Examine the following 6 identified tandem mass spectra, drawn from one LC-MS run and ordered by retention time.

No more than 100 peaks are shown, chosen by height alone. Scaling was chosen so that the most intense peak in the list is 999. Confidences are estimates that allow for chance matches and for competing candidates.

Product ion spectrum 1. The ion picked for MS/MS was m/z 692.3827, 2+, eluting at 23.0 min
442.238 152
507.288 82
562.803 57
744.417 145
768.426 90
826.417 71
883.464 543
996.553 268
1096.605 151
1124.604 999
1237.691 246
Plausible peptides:
#1 LQRQLEDLQIQ (almost certain)
Intensity explained: 89%
Cleavages seen: 5 of 10
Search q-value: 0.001
Peak identities: {"1124.604": "b9", "883.464": "b7", "996.553": "b8", "1237.691": "b10", "442.238": "b7^2+", "1096.605": "a9", "768.426": "b6", "562.803": "b9^2+"}

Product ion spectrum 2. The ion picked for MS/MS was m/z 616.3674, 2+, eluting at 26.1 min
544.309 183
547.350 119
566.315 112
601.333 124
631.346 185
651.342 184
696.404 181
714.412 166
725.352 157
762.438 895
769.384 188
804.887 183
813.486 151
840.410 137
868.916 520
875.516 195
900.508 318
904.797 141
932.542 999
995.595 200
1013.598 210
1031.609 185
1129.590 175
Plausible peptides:
#1 SLVGLGGTKSISI (almost certain)
Intensity explained: 55%
Cleavages seen: 8 of 12
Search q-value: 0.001
Peak identities: {"932.542": "y10", "762.438": "y8", "900.508": "b10", "1013.598": "b11", "995.595": "b11-H2O", "875.516": "y9", "1031.609": "y11", "813.486": "b9", "547.350": "y5"}

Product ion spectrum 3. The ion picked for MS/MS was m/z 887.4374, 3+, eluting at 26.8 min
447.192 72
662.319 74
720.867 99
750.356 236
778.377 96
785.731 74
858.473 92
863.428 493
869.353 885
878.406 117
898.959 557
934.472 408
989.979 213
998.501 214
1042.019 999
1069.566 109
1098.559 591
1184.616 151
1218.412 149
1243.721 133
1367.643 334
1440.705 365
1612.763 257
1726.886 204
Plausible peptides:
#1 AETYLSQAALGDANADAIGRGTFYGK (highly likely)
Intensity explained: 67%
Cleavages seen: 11 of 25
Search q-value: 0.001
Peak identities: {"1042.019": "y21^2+", "1098.559": "y22^2+", "898.959": "y18^2+", "863.428": "y17^2+", "934.472": "y19^2+", "1440.705": "y14", "1612.763": "y16", "998.501": "y20^2+", "989.979": "y20-NH3^2+", "1184.616": "y11", "1069.566": "y10", "720.867": "y14^2+", "778.377": "y15^2+", "447.192": "b4-H2O"}

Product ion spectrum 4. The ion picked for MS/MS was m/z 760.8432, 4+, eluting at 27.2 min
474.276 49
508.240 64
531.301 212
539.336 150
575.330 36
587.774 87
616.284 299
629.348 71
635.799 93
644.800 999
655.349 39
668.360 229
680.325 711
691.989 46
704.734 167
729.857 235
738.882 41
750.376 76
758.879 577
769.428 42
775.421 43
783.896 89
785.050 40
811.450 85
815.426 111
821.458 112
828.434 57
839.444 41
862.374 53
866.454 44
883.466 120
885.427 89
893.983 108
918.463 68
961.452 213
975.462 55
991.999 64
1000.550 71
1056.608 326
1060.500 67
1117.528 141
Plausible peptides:
#1 SYDGISWALDEDTEVAGGGGGGMFHGGGKGR (highly likely)
Intensity explained: 52%
Cleavages seen: 11 of 30
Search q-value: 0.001
Peak identities: {"644.800": "y15^2+", "680.325": "y16^2+", "616.284": "y14^2+", "729.857": "y17^2+", "668.360": "y7", "531.301": "y6", "1117.528": "y12", "815.426": "y8", "587.774": "y13^2+", "1060.500": "y11", "975.462": "b9-H2O", "862.374": "b8-H2O", "474.276": "y5"}

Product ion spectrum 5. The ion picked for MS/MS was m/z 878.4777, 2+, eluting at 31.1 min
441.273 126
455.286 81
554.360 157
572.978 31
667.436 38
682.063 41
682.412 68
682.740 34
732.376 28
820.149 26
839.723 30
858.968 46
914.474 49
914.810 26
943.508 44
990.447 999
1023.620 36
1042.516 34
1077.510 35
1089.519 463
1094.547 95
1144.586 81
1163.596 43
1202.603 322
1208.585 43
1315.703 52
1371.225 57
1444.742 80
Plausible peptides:
#1 IVVELIVPVACEQGMR (highly likely)
Intensity explained: 73%
Cleavages seen: 5 of 15
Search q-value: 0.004
Peak identities: {"990.447": "y9", "1089.519": "y10", "1202.603": "y11", "554.360": "b5", "441.273": "b4", "455.286": "VELI internal", "1444.742": "y13", "1315.703": "y12", "667.436": "b6"}

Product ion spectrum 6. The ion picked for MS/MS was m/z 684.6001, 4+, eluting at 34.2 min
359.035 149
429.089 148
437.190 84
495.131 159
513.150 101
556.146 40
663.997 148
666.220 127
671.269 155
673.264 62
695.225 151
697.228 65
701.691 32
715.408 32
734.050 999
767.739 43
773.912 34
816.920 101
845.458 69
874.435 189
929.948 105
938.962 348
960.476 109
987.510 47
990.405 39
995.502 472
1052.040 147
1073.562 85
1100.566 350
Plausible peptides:
#1 SYWVPLIEDSCKQILDAARNTNAK (highly likely)
Intensity explained: 71%
Cleavages seen: 10 of 23
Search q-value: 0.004
Peak identities: {"734.050": "y20^3+", "995.502": "y18^2+", "1100.566": "y20^2+", "938.962": "y17^2+", "874.435": "y16^2+", "663.997": "y18^3+", "1052.040": "y19^2+", "960.476": "y9", "929.948": "y17-H2O^2+", "816.920": "y15^2+", "1073.562": "y10", "437.190": "b3", "845.458": "y8", "701.691": "y19^3+"}

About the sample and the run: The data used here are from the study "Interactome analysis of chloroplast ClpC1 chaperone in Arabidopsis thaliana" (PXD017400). Sampled organism(s): Arabidopsis thaliana. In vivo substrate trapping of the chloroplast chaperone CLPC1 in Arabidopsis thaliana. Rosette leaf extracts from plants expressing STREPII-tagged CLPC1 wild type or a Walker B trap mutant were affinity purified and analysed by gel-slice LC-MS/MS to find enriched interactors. The sample: material: rosette leaf, StrepTactin affinity eluate. Protease: trypsin. Instrument | Q Exactive.